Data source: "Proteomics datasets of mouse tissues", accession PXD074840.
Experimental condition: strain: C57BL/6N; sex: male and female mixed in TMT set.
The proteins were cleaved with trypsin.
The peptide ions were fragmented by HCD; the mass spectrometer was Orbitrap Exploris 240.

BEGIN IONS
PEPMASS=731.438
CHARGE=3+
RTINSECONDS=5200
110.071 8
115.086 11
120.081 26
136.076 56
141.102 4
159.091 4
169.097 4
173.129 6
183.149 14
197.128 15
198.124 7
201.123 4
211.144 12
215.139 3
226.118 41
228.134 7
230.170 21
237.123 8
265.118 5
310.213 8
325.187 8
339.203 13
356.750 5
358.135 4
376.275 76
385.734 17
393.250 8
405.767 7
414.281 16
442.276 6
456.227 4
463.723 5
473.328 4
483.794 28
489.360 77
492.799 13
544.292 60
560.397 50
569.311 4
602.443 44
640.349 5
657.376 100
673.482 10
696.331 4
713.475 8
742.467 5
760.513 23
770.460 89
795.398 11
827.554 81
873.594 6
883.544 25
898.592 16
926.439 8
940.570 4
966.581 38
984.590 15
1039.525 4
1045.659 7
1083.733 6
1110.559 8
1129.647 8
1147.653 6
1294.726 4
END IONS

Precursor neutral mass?
Taking the proton mass 1.00728 off the m/z and then multiplying by 3 gives 2191.292 Da.

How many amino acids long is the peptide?
Number of residues: 16.

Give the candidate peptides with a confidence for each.
(tmt)-AGADIIITYFAPQLLK(tmt), 90%

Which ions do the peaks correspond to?
immonium F = 120.081, immonium Y = 136.076, internal AP-CO = 141.102, internal AP = 169.097, internal IT-H2O = 197.128, internal PQ-CO = 198.124, internal IT = 215.139, internal PQ = 226.118, intact tag = 230.170, internal TY-CO = 237.123, internal TY = 265.118, internal PQL = 339.203, y1 = 376.275, y5-NH3(2+) = 405.767, y5(2+) = 414.281, y2 = 489.360, b4 = 544.292, y3 = 602.443, b5 = 657.376, y4-NH3 = 713.475, a6 = 742.467, b6 = 770.460, y5 = 827.554, b7 = 883.544, y6 = 898.592, b8-H2O = 966.581, b8 = 984.590, y7 = 1045.659, b9-H2O = 1129.647, b9 = 1147.653, b10 = 1294.726

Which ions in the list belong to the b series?
b4, b5, b6, b7, b8, b9 and b10.

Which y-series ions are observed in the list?
y1, y2, y3, y5, y6 and y7.